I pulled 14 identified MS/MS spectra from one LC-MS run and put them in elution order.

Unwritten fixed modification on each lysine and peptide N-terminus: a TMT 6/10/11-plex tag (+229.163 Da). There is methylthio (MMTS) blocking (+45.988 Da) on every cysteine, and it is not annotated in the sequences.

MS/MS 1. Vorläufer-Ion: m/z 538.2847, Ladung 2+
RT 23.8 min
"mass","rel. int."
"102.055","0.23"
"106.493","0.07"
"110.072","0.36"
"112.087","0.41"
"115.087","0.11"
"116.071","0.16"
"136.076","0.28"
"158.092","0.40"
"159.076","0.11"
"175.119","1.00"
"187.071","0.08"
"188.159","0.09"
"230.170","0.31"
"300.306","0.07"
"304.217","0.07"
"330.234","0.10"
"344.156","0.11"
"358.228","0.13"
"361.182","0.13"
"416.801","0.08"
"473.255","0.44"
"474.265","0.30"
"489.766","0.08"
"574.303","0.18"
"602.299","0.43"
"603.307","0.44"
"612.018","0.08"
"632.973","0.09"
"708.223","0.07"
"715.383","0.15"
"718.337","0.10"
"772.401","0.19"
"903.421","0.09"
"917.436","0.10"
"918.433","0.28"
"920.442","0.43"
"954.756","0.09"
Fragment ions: y1 +R 175.12; y3 +GE 361.18; y4 +L 474.27; y5 +E 603.31; y6 +D 718.34; b1 +Q 358.23; b2 +D 473.26; b3 +E 602.30; b4 +L 715.38; b5 +G 772.40; y1-NH3 158.09; y3-NH3 344.16; a1 330.23; a3 574.30; GE-CO internal 159.08; GE internal 187.07; imm. E 102.06; imm. R-NH3 112.09; tag ion 230.17
ID: QDELGER - 0.99
Intensity explained: 67%; Source protein: Splicing factor 3B subunit 3 (SF3B3, G1SL60)

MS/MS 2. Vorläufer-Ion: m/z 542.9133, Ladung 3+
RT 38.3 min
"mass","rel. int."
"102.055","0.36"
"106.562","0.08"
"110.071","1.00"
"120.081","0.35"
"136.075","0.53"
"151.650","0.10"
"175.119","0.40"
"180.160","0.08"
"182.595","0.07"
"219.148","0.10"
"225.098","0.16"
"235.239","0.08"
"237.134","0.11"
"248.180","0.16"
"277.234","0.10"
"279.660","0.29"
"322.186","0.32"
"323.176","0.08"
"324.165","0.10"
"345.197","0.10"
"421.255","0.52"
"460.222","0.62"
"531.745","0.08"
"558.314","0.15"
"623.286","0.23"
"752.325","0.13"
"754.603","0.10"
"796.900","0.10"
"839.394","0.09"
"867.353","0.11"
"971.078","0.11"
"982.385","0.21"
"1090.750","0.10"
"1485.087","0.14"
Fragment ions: y1 +R 175.12; y2 +F 322.19; y3 +V 421.26; y4 +H 558.31; y4++ 279.66; y5++ +S 323.18; b1 +D 345.20; b2 +D 460.22; b3 +Y 623.29; b4 +E 752.33; b5 +D 867.35; b6 +D 982.39; SH internal 225.10; HV internal 237.13; SHV internal 324.17; imm. E 102.06; imm. H 110.07; imm. F 120.08; imm. Y 136.08
ID: DDYEDDSHVFR - 0.99
Intensity explained: 79%; Source protein: Uncharacterized protein (G1TW81)

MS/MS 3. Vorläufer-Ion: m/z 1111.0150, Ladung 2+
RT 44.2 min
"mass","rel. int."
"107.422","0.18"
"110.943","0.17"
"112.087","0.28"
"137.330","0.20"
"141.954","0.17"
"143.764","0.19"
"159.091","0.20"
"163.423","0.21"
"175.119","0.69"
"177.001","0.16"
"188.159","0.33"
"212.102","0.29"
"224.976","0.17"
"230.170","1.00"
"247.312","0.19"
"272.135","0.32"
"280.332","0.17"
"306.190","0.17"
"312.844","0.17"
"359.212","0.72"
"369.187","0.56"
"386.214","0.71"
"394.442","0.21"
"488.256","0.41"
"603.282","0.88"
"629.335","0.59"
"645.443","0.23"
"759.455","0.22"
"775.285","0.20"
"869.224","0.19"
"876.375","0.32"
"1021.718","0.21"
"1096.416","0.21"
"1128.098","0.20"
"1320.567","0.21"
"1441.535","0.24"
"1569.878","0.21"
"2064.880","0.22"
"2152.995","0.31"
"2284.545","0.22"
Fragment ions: y1 +R 175.12; y3 +PN 386.21; y6 +AAT 629.34; b1 +E 359.21; b2 +E 488.26; b3 +D 603.28; b6 +SGE 876.38; y2-NH3 272.14; y3-NH3 369.19; PN internal 212.10; imm. R-NH3 112.09; imm. W 159.09; tag ion 230.17
ID: EEDSGEWSTVNEAATPNR - 0.90
Intensity explained: 56%; Source protein: Myomesin 2 (MYOM2, G1T4T6)

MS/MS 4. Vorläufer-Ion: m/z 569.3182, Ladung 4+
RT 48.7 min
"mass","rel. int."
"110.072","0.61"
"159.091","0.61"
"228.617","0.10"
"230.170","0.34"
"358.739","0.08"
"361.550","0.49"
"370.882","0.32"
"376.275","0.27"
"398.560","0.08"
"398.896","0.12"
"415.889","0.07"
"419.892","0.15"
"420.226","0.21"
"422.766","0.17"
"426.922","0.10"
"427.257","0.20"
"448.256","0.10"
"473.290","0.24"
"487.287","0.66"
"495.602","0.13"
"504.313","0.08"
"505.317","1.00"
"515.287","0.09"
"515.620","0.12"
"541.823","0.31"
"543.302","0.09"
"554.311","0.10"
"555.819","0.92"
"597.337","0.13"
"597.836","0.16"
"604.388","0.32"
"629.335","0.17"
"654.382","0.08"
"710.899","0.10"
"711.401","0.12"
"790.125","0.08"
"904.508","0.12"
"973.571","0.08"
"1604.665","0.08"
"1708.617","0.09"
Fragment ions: y1 +K 376.28; y2 +E 505.32; y3 +V 604.39; y5 +NW 904.51; b2++ +KE 358.74; b3++ +Q 422.77; b4 +E 973.57; b4++ 487.29; b5++ +H 555.82; b5+++ 370.88; b6++ +M[Oxidation] 629.34; b6+++ 419.89; b8+++ +IN 495.60; imm. H 110.07; imm. W 159.09; tag ion 230.17; b6+++ isotope 420.23
ID: KEQEHM[Oxidation]INWVEK - 0.99
Intensity explained: 66%

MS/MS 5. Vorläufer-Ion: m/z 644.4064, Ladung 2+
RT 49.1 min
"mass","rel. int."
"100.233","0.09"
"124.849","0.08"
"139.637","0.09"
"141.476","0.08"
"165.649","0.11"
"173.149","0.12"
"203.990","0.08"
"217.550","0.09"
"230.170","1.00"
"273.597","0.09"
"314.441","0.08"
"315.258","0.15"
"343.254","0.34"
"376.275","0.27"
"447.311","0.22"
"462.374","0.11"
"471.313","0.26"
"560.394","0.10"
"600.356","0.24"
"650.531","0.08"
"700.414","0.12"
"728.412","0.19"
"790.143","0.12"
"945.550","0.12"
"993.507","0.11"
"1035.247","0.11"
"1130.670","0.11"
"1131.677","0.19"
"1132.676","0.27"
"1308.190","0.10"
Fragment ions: y1 +K 376.28; y2 +A 447.31; y3 +L 560.39; y6 +QEQ 945.55; b1 +L 343.25; b2 +Q 471.31; b3 +E 600.36; b4 +Q 728.41; a1 315.26; a4 700.41; tag ion 230.17
ID: LQEQLAK - 0.99
Intensity explained: 59%; Source protein: Ribosome binding protein 1 (RRBP1, A0A5F9C7H8)

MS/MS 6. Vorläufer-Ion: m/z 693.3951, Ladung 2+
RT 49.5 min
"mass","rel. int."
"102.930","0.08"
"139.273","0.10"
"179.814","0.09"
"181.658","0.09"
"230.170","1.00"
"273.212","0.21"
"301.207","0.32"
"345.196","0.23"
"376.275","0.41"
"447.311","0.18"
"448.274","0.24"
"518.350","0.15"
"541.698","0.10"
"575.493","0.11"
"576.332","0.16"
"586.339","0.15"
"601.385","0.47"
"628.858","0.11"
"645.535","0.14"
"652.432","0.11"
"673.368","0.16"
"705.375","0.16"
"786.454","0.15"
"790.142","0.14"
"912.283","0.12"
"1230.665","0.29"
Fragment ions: y1 +K 376.28; y2 +A 447.31; y3 +A 518.35; b1 +A 301.21; b2 +F 448.27; b3 +Q 576.33; b4 +E 705.38; a1 273.21; tag ion 230.17
ID: AFQEYAAK - 0.99
Intensity explained: 52%; Source protein: Complement component C6 (C6, A0A5F9DR45)

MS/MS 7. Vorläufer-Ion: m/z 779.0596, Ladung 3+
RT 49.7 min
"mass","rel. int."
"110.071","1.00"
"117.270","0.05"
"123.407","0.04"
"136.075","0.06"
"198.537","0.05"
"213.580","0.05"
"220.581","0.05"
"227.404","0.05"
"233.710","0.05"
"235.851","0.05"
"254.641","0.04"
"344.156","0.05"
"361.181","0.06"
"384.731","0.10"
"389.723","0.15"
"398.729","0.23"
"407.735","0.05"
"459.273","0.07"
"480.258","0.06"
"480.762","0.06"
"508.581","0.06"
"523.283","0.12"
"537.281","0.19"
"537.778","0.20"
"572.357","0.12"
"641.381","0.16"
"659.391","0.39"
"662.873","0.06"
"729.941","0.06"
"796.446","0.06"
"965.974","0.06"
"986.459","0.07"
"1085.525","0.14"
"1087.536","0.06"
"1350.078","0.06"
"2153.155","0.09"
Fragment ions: y3 +GER 361.18; b3 +GAT 459.27; b4 +L 572.36; b5 +S 659.39; b6 +H 796.45; b6++ 398.73; b7++ +Y 480.26; b8++ +N 537.28; y3-NH3 344.16; y9-CH4SO 986.46; y10-CH4SO 1085.53; b5-H2O 641.38; b6-H2O++ 389.72; imm. H 110.07; imm. Y 136.08; b7++ isotope 480.76; b8++ isotope 537.78
ID: GATLSHYNIVNNSNM[Oxidation]IGER - 0.90
Intensity explained: 73%; Source protein: Medium-chain acyl-CoA ligase ACSF2, mitochondrial (ACSF2, G1SI37)

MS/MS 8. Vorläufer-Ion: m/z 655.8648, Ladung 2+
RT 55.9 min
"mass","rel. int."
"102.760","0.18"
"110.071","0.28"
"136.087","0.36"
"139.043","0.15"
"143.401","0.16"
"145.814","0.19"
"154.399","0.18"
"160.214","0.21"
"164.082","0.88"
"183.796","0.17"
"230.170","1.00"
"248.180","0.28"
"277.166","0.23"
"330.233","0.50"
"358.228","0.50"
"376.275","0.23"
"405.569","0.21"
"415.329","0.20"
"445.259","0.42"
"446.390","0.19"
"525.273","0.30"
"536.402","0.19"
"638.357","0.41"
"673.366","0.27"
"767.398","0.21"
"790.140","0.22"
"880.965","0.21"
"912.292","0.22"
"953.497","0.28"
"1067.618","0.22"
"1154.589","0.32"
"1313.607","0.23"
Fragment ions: y1 +K 376.28; y2 +C 525.27; y3 +L 638.36; y4 +E 767.40; y6 +SV 953.50; b1 +Q 358.23; b2 +S 445.26; b4 +VE 673.37; a1 330.23; tag ion 230.17
ID: QSVELCK - 0.99
Intensity explained: 43%

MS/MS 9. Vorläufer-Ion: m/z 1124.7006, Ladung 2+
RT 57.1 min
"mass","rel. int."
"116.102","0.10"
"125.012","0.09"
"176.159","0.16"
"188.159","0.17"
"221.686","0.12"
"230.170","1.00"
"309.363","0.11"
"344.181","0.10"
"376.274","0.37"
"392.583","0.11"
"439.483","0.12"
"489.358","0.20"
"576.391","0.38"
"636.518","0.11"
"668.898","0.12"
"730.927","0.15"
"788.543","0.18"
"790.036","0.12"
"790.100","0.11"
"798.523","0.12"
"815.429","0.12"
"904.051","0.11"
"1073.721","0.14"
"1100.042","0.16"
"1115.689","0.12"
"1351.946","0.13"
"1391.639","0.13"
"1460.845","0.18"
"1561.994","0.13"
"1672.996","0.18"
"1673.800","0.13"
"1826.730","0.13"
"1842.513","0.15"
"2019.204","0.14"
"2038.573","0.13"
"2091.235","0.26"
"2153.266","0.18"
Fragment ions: y1 +K 376.27; y2 +L 489.36; y3 +S 576.39; y5 +LV 788.54; b3 +KKE 1073.72; b6 +EEE 1460.85; b6++ 730.93; b8 +LV 1673.00; parent-H2O++ 1115.69; tag ion 230.17
ID: KKEEEELVSLK - 0.98
Intensity explained: 45%

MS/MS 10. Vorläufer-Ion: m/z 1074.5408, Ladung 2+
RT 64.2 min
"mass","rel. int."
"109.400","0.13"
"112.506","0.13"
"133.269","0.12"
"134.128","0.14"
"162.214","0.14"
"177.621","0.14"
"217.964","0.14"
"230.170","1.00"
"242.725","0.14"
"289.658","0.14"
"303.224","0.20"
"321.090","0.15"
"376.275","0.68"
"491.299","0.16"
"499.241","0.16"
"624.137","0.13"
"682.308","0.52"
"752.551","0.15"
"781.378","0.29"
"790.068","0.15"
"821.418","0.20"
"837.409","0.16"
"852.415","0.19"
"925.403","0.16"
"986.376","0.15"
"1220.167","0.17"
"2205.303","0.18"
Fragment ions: y1 +K 376.28; y2 +D 491.30; y5 +NSE 821.42; b4 682.31; b5 +V 781.38; b6 +A 852.42; a1 303.22; tag ion 230.17
ID: TCTTVAFTQVNSEDK - 0.90
Intensity explained: 54%; Source protein: Large ribosomal subunit protein eL8 (RPL7A, G1STW0)

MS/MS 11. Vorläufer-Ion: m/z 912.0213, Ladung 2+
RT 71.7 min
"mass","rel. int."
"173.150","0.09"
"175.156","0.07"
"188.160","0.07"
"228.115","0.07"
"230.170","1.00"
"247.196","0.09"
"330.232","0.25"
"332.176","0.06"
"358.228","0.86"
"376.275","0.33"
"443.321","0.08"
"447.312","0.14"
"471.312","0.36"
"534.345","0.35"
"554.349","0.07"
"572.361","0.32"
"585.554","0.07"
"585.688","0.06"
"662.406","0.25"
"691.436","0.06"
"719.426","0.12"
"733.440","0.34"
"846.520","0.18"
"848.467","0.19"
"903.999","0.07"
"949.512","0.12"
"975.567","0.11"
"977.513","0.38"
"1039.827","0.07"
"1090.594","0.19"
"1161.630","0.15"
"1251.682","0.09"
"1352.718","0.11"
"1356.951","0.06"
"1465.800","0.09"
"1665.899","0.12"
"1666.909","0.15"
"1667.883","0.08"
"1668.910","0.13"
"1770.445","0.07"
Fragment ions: y1 +K 376.28; y2 +A 447.31; y3 +S 534.35; y4 +Q 662.41; y5 +A 733.44; y6 +I 846.52; y7 +E 975.57; y9 +FE 1251.68; y10 +T 1352.72; y11 +L 1465.80; b1 +Q 358.23; b2 +L 471.31; b3 +T 572.36; b4 +F 719.43; b5 +E 848.47; b6 +E 977.51; b7 +I 1090.59; b8 +A 1161.63; b3-H2O 554.35; a1 330.23; a2 443.32; a4 691.44; a6 949.51; tag ion 230.17
ID: QLTFEEIAQSAK - 0.99
Intensity explained: 82%

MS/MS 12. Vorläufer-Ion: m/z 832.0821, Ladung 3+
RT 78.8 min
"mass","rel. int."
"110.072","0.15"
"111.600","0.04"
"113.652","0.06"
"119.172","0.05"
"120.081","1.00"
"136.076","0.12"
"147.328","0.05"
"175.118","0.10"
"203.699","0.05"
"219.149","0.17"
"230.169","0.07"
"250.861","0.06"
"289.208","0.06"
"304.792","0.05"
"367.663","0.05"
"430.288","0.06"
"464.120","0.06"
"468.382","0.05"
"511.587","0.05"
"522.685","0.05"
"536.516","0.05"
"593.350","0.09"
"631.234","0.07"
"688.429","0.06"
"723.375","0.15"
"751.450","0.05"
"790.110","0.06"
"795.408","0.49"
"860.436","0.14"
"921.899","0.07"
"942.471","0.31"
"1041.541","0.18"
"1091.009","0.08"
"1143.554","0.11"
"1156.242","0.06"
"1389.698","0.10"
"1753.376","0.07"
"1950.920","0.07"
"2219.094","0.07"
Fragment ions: y1 +R 175.12; y6 723.38; y7 +H 860.44; b2 +SI 430.29; b3 +Y 593.35; b5 +SD 795.41; b6 +F 942.47; b7 +V 1041.54; y10-CH4SO 1143.55; a1 289.21; imm. H 110.07; imm. F 120.08; imm. Y 136.08; tag ion 230.17
ID: SIYSDFVFVEAM[Oxidation]HSQGYIR - 0.90
Intensity explained: 65%; Source protein: NADH dehydrogenase [ubiquinone] 1 alpha subcomplex subunit 10, mitochondrial (NDUFA10, A0A5F9D9G8)

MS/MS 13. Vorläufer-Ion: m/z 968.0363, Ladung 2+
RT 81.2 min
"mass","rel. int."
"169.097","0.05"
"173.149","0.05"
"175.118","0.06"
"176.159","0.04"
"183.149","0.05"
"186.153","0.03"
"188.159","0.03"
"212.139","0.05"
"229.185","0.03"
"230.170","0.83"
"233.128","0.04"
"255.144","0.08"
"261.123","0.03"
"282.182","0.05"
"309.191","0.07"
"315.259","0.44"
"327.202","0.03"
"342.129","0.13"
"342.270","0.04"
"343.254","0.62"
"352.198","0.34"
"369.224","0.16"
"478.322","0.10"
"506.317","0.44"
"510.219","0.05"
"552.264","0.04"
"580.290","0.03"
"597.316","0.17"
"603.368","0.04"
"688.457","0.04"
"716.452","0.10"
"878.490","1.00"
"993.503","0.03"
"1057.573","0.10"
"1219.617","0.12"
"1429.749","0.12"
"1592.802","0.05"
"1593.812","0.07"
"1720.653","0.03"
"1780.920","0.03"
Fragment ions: y1 +R 175.12; y3 +PP 369.22; y5 +PM 597.32; y8 +PAI 878.49; y11 +PED 1219.62; y13 +PL 1429.75; y14 +Y 1592.80; b1 +I 343.25; b2 +Y 506.32; b3 +P 603.37; b4 +L 716.45; b7 +PED 1057.57; y2-NH3 255.14; y3-NH3 352.20; y5-NH3 580.29; a1 315.26; a2 478.32; a4 688.46; PA internal 169.10; YP-CO internal 233.13; YP internal 261.12; PAI internal 282.18; PED internal 342.13; PEDPA internal 510.22; PLPED internal 552.26; tag ion 230.17; y14 isotope 1593.81
ID: IYPLPEDPAIPMPPR - 0.99
Intensity explained: 91%; Source protein: Dysferlin (DYSF, G1U436)

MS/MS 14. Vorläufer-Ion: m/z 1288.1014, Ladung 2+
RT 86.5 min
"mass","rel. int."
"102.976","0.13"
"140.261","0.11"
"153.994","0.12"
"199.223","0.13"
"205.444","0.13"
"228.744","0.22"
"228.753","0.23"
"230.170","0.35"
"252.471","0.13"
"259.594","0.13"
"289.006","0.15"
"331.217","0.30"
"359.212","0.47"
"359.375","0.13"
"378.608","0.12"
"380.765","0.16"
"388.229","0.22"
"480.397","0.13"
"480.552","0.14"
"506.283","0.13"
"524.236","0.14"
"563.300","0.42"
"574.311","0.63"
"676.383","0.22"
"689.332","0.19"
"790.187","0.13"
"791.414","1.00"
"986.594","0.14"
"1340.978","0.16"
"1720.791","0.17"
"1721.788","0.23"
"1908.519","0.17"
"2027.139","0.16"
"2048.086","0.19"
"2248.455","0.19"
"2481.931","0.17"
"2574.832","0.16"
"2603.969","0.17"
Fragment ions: y4 388.23; y5 +W 574.31; y6 +D 689.33; b1 +E 359.21; b2 +F 506.28; b3 +G 563.30; b4 +I 676.38; b5 +D 791.41; y14-CH4SO 1720.79; a1 331.22; tag ion 230.17; y14-CH4SO isotope 1721.79
ID: EFGIDPQNM[Oxidation]FEFWDWVGGR - 0.90
Intensity explained: 52%; Source protein: Glucose-6-phosphate isomerase (GPI, Q9N1E2)

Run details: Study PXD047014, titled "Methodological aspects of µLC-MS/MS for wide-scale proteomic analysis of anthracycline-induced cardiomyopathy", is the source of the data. The sample was taken from Oryctolagus cuniculus. The study tests whether microflow LC-MS/MS can replace nanoflow LC-MS/MS for deep TMT-based proteomics, applied to rabbit left ventricular myocardium from severe daunorubicin-induced cardiomyopathy. Three daunorubicin-treated and three saline control rabbits were TMT-labelled, pooled, and analysed after 1D or 2D (high-pH fractionation) separation. Experimental condition: strain: New Zealand White; material: left ventricular myocardium; tmt channels: daunorubicin-treated and saline control, 3 animals each. enzyme=trypsin. The instrument was Q Exactive, and the fragmentation method was HCD.